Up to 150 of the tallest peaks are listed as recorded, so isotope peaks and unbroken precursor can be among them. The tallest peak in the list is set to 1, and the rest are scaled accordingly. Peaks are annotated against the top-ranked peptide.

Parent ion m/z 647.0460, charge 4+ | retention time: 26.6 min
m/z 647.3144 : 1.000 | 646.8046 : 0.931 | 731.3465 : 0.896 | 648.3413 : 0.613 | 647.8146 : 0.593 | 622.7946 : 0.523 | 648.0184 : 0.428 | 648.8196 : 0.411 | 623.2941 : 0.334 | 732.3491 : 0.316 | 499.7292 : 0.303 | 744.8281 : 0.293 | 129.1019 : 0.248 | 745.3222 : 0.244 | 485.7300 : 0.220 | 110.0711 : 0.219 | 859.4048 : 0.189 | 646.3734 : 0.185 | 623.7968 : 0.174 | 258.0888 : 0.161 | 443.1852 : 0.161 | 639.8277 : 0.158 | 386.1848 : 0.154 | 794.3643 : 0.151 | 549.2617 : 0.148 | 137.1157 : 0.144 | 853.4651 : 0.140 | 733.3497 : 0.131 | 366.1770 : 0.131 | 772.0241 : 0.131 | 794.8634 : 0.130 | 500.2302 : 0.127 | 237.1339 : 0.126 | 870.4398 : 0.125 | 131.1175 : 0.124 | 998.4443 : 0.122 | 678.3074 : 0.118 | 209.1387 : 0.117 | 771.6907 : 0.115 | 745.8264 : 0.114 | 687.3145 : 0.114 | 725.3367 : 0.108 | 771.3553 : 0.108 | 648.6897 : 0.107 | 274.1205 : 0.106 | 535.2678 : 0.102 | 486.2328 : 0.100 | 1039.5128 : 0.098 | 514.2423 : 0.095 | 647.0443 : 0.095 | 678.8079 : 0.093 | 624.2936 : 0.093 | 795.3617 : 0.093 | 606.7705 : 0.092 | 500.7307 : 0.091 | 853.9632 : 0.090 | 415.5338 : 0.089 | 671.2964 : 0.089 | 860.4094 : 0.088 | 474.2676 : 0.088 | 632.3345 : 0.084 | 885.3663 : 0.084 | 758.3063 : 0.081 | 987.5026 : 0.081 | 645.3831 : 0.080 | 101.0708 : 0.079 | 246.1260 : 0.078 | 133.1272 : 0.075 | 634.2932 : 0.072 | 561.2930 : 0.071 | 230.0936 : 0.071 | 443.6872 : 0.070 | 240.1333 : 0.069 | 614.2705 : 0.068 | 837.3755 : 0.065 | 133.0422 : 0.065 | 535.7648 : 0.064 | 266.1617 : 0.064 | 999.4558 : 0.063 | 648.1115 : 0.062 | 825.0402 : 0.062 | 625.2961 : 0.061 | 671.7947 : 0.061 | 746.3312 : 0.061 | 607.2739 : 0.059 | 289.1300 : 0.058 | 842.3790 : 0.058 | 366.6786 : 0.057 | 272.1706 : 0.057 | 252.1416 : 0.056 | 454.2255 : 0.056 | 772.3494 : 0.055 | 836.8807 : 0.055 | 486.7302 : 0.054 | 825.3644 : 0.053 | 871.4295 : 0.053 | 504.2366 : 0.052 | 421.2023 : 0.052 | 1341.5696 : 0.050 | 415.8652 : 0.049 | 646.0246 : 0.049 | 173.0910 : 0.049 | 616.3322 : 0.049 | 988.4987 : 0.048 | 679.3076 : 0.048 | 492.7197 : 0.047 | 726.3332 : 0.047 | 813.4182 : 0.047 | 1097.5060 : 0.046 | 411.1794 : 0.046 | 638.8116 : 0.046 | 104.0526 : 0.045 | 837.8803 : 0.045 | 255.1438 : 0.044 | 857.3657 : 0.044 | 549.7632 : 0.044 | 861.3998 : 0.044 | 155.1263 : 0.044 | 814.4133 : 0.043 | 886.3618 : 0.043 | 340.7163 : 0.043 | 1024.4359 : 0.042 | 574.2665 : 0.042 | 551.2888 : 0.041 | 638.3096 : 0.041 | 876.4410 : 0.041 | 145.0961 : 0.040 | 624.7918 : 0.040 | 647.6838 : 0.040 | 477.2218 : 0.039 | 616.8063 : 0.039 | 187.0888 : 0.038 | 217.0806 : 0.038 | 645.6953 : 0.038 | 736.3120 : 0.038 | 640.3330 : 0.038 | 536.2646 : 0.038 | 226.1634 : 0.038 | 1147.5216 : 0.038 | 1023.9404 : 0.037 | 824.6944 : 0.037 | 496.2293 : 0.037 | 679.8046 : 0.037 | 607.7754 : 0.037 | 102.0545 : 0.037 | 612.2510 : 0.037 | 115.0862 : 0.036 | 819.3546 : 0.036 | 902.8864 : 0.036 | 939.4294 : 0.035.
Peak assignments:
m/z 272.1706: y2
m/z 474.2676: y4
m/z 634.2932: y5
m/z 731.3465: y6
m/z 366.1770: y6++
m/z 859.4048: y7
m/z 987.5026: y8
m/z 1147.5216: y9
m/z 574.2665: y9++
m/z 622.7946: y10++
m/z 415.5338: y10+++
m/z 687.3145: y11++
m/z 744.8281: y12++
m/z 794.3643: y13++
m/z 1023.9404: y17++
m/z 771.3553: y19+++
m/z 824.6944: y20+++
m/z 274.1205: b2
m/z 411.1794: b3
m/z 725.3367: b6
m/z 885.3663: b7
m/z 443.1852: b7++
m/z 998.4443: b8
m/z 499.7292: b8++
m/z 1097.5060: b9
m/z 549.2617: b9++
m/z 606.7705: b10++
m/z 1341.5696: b11
m/z 671.2964: b11++
m/z 255.1438: y2-NH3
m/z 842.3790: y7-NH3
m/z 421.2023: y7-H2O++
m/z 678.3074: y11-H2O++
m/z 736.3120: y12-NH3++
m/z 246.1260: a2
m/z 857.3657: a7
m/z 647.0443: p++++
m/z 230.0936: int PC[+57.0215]-CO
m/z 258.0888: int PC[+57.0215]
m/z 266.1617: int HK
m/z 289.1300: int C[+57.0215]K
m/z 386.1848: int PC[+57.0215]K
m/z 514.2423: int PC[+57.0215]KQ
m/z 101.0708: immonium Q
m/z 102.0545: immonium E
m/z 110.0711: immonium H
m/z 133.0422: immonium C(cam)
m/z 366.6786: y6++ iso1
m/z 415.8652: y10+++ iso1
m/z 443.6872: b7++ iso1
m/z 500.2302: b8++ iso1
m/z 500.7307: b8++ iso2
m/z 549.7632: b9++ iso1
m/z 607.2739: b10++ iso1
m/z 607.7754: b10++ iso2
m/z 623.2941: y10++ iso1
m/z 623.7968: y10++ iso2
m/z 624.2936: y10++ iso3
m/z 671.7947: b11++ iso1
m/z 678.8079: y11-H2O++ iso1
m/z 679.3076: y11-H2O++ iso2
m/z 679.8046: y11-H2O++ iso3
m/z 732.3491: y6 iso1
m/z 733.3497: y6 iso2
m/z 771.6907: y19+++ iso1
m/z 772.0241: y19+++ iso2
m/z 794.8634: y13++ iso1
m/z 795.3617: y13++ iso2
m/z 860.4094: y7 iso1
m/z 886.3618: b7 iso1
m/z 988.4987: y8 iso1
m/z 999.4558: b8 iso1
m/z 1024.4359: y17++ iso1
Matches:
#1 LC[+57.0215]HKGEC[+57.0215]LVDEPC[+57.0215]KQPC[+57.0215]TTPR, probability 0.99
Modifications: carbamidomethylation on C2, carbamidomethylation on C7, carbamidomethylation on C13 and carbamidomethylation on C17
Intensity explained: 48%
Bond coverage: 17 of 20
Protein match: Transcriptional repressor NF-X1 (NFX1, Q12986)
Position in protein: 840-860
Protein's organism: Homo sapiens
Precursor neutral mass: 2584.155 Da

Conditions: Sample origin: Homo sapiens. The proteins were cleaved with trypsin. The experiment used HCD for fragmentation.